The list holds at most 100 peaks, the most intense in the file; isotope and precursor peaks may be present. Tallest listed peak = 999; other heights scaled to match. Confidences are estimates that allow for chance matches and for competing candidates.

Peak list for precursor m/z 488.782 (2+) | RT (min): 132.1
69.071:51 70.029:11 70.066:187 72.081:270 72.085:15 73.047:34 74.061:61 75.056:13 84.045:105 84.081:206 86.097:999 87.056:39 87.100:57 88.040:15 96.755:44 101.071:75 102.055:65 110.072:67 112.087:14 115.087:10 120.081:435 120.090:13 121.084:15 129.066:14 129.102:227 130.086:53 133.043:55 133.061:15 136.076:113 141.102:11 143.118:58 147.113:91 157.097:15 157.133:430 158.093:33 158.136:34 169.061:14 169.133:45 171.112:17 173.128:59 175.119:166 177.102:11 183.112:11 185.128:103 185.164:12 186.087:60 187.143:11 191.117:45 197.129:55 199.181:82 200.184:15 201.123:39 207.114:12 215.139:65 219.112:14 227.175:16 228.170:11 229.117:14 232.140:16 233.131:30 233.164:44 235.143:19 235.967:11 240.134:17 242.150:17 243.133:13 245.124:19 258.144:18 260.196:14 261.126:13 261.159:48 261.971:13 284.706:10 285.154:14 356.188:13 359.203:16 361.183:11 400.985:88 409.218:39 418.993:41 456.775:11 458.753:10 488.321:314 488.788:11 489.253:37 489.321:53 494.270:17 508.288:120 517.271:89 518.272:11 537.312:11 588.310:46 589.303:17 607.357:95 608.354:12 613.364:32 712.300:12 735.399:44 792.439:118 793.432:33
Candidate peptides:
* AIGQVVFSR, secure
Intensity explained: 51%
Bond coverage: 6 of 8
Neutral mass: 975.549 Da
Order taken from the database: A1-I2, F7-S8
Fragment annotation:
- Imm-V, 72.08
- Imm-Q-NH3, 84.05
- Imm-L/I, 86.10
- Imm-L/I+i, 87.10
- Imm-Q, 101.07
- Imm-R-NH3, 112.09
- Imm-F, 120.08
- Imm-F+i, 121.08
- int(IG-CO), 143.12
- a2, 157.13
- y1-NH3, 158.09
- a2+i, 158.14
- int(IG), 171.11
- y1, 175.12
- b2, 185.13
- int(GQ), 186.09
- b3, 242.15
- y2-NH3, 245.12
- int(GQV), 285.15
- y6-H2O²⁺, 359.20
- y3, 409.22
- y4, 508.29
- y5, 607.36
- y7, 792.44

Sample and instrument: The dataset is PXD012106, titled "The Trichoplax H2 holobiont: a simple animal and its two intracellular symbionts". The sample was prepared from Trichoplax sp. H2. FASP digestion of pooled Trichoplax (10 or 30 animals), 0.8-3 ug peptide, nanoLC 75 cm C18 column with 460 min gradient, Q Exactive Plus. The sample: material: whole animals. Enzyme: trypsin. Fragmentation = HCD.